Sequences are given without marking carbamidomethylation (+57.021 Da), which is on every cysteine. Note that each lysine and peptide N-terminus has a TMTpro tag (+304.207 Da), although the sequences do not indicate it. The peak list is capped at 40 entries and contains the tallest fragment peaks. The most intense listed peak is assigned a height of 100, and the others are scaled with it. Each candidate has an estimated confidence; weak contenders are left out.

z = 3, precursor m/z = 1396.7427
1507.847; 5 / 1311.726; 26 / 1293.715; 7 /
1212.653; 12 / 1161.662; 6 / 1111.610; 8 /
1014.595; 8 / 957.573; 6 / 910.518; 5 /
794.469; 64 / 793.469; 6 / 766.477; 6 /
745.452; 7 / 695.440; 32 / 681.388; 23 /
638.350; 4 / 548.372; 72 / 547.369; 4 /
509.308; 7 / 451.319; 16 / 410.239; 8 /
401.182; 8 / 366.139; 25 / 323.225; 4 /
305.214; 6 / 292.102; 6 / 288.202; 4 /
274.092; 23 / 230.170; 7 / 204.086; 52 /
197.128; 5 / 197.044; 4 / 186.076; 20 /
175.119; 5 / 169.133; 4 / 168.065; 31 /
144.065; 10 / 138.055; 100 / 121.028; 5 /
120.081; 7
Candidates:
1. TFQIPGYTVPVVNVEVSPFTIEM[Oxidation]SAFGYVFPK	90%
Modifications: oxidation on M23
Chemical formula: C187[13C]14H301N37[15N]4O53S
Cleavages seen: 12 of 31
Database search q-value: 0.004
Order not fixed by the main ion series: T1-Q3, P5-Y7, P10-V11, V12-A25, Y28-V29
Assignments:
1507.847; 5 = b11 / 1311.726; 26 = b9 / 1293.715; 7 = b9-18 /
1212.653; 12 = b8 / 1161.662; 6 = y7 / 1111.610; 8 = b7 /
1014.595; 8 = y6 / 957.573; 6 = y5 / 910.518; 5 = unknown /
794.469; 64 = b4 / 793.469; 6 = unknown / 766.477; 6 = a4 /
745.452; 7 = unknown / 695.440; 32 = y3 / 681.388; 23 = b3 /
638.350; 4 = PVVNVE internal / 548.372; 72 = y2 / 547.369; 4 = unknown /
509.308; 7 = PVVNV internal / 451.319; 16 = y1 / 410.239; 8 = PVVN internal /
401.182; 8 = unknown / 366.139; 25 = unknown / 323.225; 4 = unknown /
305.214; 6 = intact tag / 292.102; 6 = unknown / 288.202; 4 = unknown /
274.092; 23 = unknown / 230.170; 7 = unknown / 204.086; 52 = unknown /
197.128; 5 = VP internal / 197.044; 4 = unknown / 186.076; 20 = unknown /
175.119; 5 = unknown / 169.133; 4 = VP-28 internal / 168.065; 31 = unknown /
144.065; 10 = unknown / 138.055; 100 = unknown / 121.028; 5 = unknown /
120.081; 7 = immonium F

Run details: Biological source: Homo sapiens. Cleaved with trypsin. Instrument: Orbitrap Exploris 480, HCD.